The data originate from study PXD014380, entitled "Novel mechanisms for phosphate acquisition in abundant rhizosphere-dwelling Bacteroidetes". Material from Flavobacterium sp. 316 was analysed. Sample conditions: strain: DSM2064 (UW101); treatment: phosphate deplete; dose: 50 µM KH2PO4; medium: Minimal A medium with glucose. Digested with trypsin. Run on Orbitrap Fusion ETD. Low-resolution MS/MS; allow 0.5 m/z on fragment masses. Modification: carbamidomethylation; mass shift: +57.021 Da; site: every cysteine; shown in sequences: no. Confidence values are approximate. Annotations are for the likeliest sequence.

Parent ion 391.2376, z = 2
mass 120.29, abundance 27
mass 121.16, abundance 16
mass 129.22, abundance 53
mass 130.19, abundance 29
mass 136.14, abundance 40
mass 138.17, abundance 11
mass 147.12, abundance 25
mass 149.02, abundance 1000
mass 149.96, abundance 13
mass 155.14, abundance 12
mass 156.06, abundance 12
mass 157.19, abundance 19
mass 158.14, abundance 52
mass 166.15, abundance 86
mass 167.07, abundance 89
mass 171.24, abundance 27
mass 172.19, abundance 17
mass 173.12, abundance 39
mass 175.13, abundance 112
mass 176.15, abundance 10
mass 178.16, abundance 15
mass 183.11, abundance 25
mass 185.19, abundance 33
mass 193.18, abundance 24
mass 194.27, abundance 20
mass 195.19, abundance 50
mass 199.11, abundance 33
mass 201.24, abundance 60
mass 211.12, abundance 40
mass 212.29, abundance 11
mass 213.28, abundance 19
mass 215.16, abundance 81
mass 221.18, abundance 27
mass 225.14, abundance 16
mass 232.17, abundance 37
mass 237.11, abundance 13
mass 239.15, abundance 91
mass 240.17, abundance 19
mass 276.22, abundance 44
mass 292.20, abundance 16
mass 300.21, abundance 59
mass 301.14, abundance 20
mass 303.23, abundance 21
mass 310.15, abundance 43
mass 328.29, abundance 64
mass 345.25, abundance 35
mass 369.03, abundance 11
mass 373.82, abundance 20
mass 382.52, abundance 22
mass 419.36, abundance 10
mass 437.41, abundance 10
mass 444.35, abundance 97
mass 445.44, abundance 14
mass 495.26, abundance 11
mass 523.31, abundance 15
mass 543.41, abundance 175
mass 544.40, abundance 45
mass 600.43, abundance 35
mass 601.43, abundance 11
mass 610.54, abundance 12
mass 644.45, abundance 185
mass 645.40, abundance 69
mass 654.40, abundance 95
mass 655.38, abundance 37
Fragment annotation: {"175.13": "y1", "232.17": "y2", "345.25": "y3", "444.35": "y4", "543.41": "y5", "644.45": "y6", "239.15": "b2", "158.14": "y1-NH3", "215.16": "y2-NH3", "328.29": "y3-NH3", "221.18": "b2-H2O", "211.12": "a2", "310.15": "a3", "445.44": "y4 M+1", "544.40": "y5 M+1", "645.40": "y6 M+1"}
Peptide: HTVVIGR
Match confidence: 99%
Modifications: none | Matched intensity: 34% | Order taken from the database: none